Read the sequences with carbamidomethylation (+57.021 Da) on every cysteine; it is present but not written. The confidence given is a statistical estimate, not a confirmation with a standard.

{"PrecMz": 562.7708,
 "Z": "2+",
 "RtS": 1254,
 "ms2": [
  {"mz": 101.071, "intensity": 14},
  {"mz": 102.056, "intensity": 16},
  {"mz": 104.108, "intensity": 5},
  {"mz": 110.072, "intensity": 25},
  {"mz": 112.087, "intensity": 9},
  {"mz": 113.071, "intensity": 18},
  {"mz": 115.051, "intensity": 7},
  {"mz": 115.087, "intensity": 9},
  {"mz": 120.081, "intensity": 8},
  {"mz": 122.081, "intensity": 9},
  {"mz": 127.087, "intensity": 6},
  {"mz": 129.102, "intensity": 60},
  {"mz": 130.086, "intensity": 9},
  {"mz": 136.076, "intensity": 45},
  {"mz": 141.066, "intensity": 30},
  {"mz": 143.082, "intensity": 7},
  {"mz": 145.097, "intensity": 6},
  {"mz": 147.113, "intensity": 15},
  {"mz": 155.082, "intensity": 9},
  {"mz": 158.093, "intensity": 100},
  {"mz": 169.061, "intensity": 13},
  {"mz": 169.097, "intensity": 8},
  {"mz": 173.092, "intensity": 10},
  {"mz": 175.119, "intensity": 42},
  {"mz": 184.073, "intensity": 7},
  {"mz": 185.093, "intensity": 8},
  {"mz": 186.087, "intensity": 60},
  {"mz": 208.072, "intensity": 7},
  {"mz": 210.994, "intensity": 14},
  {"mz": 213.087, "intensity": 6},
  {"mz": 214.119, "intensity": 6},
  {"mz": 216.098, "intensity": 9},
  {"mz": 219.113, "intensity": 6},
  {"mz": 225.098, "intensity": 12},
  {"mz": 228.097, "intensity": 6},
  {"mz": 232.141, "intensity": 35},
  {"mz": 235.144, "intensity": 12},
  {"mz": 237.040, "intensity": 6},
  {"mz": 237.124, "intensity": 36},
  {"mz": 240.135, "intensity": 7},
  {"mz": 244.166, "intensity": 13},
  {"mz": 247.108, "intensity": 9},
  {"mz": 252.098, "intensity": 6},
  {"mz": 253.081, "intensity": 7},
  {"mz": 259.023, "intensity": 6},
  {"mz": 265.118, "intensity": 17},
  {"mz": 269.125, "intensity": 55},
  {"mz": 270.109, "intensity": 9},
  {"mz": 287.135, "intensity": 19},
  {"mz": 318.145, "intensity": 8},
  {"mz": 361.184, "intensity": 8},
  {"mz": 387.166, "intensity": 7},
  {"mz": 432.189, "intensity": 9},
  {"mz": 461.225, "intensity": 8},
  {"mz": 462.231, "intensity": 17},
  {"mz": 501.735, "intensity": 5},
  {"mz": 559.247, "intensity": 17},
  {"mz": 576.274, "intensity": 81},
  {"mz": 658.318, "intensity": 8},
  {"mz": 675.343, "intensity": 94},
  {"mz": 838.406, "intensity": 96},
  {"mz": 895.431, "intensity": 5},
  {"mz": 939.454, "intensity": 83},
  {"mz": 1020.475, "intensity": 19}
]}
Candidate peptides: {"NATYVNTEGR": 0.99}
Mods: none
Precursor error: +1.1 ppm
Observed mass: 1123.527 Da
Residues whose order the peaks leave open: N1-A2
Ion assignments:
158.093  a2
838.406  y7
675.343  y6
939.454  y8
576.274  y5
186.087  b2
269.125  b3-18
136.076  Imm-Y
175.119  y1
237.124  internal TY-28
232.141  y2
287.135  b3
265.118  internal TY
559.247  y5-17
462.231  y4
102.056  Imm-E
169.061  b2-17
173.092  internal AT
270.109  b3-17
216.098  internal NT
432.189  b4-18
112.087  Imm-R-17
155.082  internal AT-18
247.108  internal TY-18
361.184  y3
461.225  y8-18(2+)
658.318  y6-17
145.097  internal AT-28
214.119  internal VN

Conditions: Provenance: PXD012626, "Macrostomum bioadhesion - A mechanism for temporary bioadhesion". Sample from Macrostomum lignano. Sample conditions: strain: DV1. The proteins were cleaved with trypsin. Spectra from Q Exactive, fragmentation method HCD.